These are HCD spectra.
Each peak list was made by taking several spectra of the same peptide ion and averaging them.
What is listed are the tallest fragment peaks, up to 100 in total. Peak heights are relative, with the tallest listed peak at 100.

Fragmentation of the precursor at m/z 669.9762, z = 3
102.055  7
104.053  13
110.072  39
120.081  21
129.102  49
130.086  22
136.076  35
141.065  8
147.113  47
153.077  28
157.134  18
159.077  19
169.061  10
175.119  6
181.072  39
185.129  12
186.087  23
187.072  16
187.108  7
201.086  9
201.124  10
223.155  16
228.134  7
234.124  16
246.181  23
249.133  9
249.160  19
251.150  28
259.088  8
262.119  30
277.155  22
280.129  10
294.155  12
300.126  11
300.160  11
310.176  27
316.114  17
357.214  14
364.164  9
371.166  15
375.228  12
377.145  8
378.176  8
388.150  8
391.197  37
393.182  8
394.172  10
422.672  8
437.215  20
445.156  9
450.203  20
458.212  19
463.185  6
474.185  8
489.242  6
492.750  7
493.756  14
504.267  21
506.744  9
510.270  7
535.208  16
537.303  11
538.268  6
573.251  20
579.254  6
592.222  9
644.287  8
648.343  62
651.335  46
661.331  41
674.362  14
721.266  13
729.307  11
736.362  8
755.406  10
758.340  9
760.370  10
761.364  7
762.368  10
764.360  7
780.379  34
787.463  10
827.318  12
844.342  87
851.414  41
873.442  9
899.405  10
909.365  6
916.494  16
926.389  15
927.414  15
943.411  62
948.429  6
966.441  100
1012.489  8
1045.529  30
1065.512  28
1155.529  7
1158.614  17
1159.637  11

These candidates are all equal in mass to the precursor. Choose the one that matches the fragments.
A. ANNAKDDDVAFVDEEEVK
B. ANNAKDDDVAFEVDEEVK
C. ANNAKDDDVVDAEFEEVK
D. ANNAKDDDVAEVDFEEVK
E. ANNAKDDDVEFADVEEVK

C (ANNAKDDDVVDAEFEEVK).

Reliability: almost certain, 99%
Peak identities: 966.441 (y8); 844.342 (b8); 943.411 (b9); 129.102 (y1-H2O); 147.113 (y1); 651.335 (y5); 851.414 (y7); 780.379 (y6); 1065.512 (y9); 246.181 (y2); 186.087 (b2); 130.086 (y1-NH3); 120.081 (imm. F); 504.267 (y4); 316.114 (internal DAE); 535.208 (internal EFEE); 371.166 (b4); 926.389 (b9-NH3); 357.214 (y3-H2O); 827.318 (b8-NH3); 375.228 (y3); 300.126 (b3); 729.307 (b7); 762.368 (y6-H2O); 169.061 (b2-NH3); 445.156 (internal DDDV); 474.185 (internal KDDD); 422.672 (b8++); 102.055 (imm. E); 463.185 (internal DAEF); 948.429 (y8-H2O); 579.254 (b11++)